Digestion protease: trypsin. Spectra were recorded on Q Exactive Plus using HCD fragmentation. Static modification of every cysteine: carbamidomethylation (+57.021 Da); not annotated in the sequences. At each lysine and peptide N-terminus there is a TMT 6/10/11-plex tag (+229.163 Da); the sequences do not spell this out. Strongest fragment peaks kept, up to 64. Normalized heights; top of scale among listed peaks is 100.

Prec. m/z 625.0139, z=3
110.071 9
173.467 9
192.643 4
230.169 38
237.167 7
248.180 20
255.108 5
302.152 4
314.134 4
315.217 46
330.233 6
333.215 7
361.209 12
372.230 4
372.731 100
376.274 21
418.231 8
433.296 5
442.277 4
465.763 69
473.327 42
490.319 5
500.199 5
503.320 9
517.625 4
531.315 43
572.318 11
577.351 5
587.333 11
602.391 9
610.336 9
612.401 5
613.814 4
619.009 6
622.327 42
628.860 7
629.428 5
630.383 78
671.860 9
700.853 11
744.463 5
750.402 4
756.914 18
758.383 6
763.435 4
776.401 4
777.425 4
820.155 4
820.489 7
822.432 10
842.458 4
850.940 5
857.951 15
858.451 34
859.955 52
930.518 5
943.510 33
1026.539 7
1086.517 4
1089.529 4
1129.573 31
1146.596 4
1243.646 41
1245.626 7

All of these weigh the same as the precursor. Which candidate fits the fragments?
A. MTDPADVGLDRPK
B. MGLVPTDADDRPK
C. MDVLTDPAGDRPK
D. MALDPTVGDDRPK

Answer: B
Matching b and y ions: 11 for A, 20 for B, 11 for C and 12 for D.

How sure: 0.99
Annotation: 376.274 is y1; 473.327 is y2; 237.167 is y2(2+); 629.428 is y3; 315.217 is y3(2+); 372.731 is y4(2+); 930.518 is y6; 465.763 is y6(2+); 1146.596 is y8; 1243.646 is y9; 622.327 is y9(2+); 671.860 is y10(2+); 756.914 is y12(2+); 361.209 is b1; 418.231 is b2; 531.315 is b3; 630.383 is b4; 943.510 is b7; 1129.573 is b9; 700.853 is b11(2+); 612.401 is y3-17; 842.458 is y5-17; 613.814 is y9-17(2+); 333.215 is a1; 503.320 is a3; 602.391 is a4; 619.009 is precursor-18(3+); 314.134 is int(PTD); 500.199 is int(PTDAD); 230.169 is tag ion